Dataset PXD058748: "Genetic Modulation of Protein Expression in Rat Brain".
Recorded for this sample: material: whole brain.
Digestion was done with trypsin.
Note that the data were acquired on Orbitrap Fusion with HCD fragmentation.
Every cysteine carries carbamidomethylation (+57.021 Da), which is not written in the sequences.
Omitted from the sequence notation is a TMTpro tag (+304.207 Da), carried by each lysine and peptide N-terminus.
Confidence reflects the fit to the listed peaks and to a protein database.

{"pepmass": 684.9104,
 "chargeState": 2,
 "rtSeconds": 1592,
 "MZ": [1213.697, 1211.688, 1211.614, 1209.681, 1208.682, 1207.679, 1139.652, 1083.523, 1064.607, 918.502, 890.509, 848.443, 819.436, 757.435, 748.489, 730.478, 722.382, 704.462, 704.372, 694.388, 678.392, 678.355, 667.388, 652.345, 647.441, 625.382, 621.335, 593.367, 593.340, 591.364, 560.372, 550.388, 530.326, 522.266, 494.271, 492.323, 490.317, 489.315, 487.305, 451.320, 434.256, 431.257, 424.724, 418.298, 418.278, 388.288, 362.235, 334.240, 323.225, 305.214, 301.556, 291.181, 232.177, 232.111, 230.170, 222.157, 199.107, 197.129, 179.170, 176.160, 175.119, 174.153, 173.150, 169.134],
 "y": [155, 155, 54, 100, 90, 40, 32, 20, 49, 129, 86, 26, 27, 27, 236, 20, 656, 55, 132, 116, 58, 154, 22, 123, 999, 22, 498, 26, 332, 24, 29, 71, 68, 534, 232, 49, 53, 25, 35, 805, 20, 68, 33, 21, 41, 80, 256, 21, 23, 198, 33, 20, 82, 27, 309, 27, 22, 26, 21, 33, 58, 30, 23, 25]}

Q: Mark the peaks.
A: 451.320 -> y1+ | 550.388 -> y2+ | 647.441 -> y3+ | 748.489 -> y4+ | 362.235 -> b1+ | 522.266 -> b2+ | 621.335 -> b3+ | 722.382 -> b4+ | 819.436 -> b5+ | 918.502 -> b6+ | 730.478 -> y4-H2O+ | 704.372 -> b4-H2O+ | 334.240 -> a1+ | 494.271 -> a2+ | 593.340 -> a3+ | 694.388 -> a4+ | 890.509 -> a6+ | 169.134 -> internal-PV-CO | 197.129 -> internal-PV | 199.107 -> internal-TP | 305.214 -> whole tag

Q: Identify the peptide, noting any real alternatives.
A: GCVTPVK [secure, 99%]

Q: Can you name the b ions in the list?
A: b1, b2, b3, b4, b5 and b6.